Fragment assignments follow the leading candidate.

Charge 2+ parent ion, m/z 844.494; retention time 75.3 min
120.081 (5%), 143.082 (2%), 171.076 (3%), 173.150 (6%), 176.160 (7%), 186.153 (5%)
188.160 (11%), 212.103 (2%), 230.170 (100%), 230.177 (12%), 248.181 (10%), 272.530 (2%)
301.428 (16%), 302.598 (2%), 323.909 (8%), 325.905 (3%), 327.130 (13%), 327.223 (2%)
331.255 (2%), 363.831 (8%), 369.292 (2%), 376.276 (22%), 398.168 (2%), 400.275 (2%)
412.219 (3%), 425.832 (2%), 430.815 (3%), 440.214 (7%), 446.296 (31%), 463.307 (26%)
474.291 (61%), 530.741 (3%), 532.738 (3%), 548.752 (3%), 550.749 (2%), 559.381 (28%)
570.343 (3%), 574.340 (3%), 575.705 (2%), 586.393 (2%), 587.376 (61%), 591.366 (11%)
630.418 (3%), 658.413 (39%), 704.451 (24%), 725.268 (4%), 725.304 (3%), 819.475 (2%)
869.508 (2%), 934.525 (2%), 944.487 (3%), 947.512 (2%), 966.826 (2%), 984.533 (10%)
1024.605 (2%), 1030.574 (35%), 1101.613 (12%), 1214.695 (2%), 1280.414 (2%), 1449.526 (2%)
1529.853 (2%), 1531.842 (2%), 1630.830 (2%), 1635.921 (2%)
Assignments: 376.28 y1 +K[+229.1629], 463.31 y2 +S, 591.37 y3 +Q, 704.45 y4 +L, 819.48 y5 +D, 1030.57 y7 +PN, 1101.61 y8 +A, 1214.70 y9 +L, 327.22 b1 +[+229.1629]-P, 474.29 b2 +F, 587.38 b3 +L, 658.41 b4 +A, 869.51 b6 +PN, 984.53 b7 +D, 574.34 y3-NH3, 446.30 a2, 559.38 a3, 630.42 a4, 212.10 int PN, 327.13 int PND, 398.17 int APND, 440.21 int PNDL, 120.08 immonium F, 230.17 intact tag
Putative IDs:
- [+229.1629]-PFLAPNDLQSK[+229.1629] - 0.99
Modified residues: a TMT 6/10/11-plex tag on the N-terminus and a TMT 6/10/11-plex tag on K11
Calculated mass: 1686.9711 Da
Explained intensity: 76%
Bonds covered: 9 of 10
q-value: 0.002
Taxon: Mus musculus
Precursor neutral mass: 1686.973 Da
Order taken from the database: P5-N6

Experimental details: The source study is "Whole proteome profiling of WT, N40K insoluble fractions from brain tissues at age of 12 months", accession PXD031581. Biological source: Mus musculus. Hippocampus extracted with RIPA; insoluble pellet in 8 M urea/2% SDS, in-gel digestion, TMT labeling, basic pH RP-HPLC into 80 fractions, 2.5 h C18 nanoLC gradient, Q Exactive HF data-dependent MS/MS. Conditions of this sample: run type: fraction series; material: hippocampus; time: 12 months of age; extract: RIPA-insoluble fraction (8 M urea, 2% SDS); tmt mix: wild type and N40K transgenic; fraction: 29. Peptides were produced with trypsin as the protease. Spectra were recorded on Q Exactive HF using HCD fragmentation.